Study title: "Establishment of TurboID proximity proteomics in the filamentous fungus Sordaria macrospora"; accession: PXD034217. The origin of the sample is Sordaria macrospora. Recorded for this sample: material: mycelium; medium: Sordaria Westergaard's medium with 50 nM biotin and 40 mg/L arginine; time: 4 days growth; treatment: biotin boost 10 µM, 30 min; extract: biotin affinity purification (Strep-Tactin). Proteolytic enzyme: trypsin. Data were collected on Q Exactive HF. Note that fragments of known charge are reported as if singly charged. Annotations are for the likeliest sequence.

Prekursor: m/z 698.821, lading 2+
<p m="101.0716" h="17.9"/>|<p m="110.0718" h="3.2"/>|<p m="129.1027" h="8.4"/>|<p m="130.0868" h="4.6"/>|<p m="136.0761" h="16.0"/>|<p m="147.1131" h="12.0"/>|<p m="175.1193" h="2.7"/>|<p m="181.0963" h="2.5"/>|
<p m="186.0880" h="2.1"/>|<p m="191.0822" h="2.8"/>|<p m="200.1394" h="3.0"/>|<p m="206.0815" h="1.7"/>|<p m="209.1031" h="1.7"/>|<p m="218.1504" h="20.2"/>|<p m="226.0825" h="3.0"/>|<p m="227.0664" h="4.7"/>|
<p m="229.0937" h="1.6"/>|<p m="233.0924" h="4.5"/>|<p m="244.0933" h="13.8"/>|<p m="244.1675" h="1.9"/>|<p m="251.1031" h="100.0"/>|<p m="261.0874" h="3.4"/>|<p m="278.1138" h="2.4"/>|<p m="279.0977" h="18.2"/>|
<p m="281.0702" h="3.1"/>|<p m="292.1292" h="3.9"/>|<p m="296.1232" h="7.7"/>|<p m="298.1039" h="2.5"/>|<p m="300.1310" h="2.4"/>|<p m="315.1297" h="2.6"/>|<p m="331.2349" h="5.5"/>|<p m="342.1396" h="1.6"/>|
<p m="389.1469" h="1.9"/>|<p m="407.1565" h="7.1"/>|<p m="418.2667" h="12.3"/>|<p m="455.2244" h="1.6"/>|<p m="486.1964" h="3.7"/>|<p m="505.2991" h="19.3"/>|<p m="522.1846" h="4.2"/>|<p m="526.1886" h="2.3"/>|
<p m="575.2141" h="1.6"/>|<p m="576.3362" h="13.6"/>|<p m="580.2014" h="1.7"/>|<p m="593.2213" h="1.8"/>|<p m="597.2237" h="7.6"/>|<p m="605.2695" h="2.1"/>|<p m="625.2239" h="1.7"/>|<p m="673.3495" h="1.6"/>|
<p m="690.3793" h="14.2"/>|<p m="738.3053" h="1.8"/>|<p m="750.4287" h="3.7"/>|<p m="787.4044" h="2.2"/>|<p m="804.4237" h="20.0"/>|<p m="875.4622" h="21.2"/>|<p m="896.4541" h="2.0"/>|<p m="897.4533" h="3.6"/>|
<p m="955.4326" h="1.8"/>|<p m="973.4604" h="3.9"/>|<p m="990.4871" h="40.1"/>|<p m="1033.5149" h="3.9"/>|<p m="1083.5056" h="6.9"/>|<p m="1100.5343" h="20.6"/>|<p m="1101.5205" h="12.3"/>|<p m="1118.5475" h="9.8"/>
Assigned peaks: 147.1131 y1 | 218.1504 y2 | 331.2349 y3 | 418.2667 y4 | 505.2991 y5 | 576.3362 y6 | 690.3793 y7 | 804.4237 y8 | 875.4622 y9 | 990.4871 y10 | 1118.5475 y11 | 279.0977 b2 | 407.1565 b3 | 522.1846 b4 | 593.2213 b5 | 129.1027 y1-H2O | 130.0868 y1-NH3 | 200.1394 y2-H2O | 673.3495 y7-NH3 | 973.4604 y10-NH3 | 1100.5343 y11-H2O | 1101.5205 y11-NH3 | 261.0874 b2-H2O | 389.1469 b3-H2O | 575.2141 b5-H2O | 251.1031 a2 | 186.0880 internal AN | 229.0937 internal NN | 244.0933 internal QD | 292.1292 internal YQ | 300.1310 internal ANN | 315.1297 internal QDA | 101.0716 Imm-Q | 136.0761 Imm-Y
Candidate: DYQDANNASSIAK [0.99]
Mods: none
Chemical formula: C57H89N17O24
Share of listed intensity explained: 83%
Bonds covered: 11 of 12
From protein: Synaptobrevin homolog YKT6 (SMACR_01930, A0A8S8ZGL1)
Taxon: Sordaria macrospora
Measured neutral mass: 1395.627 Da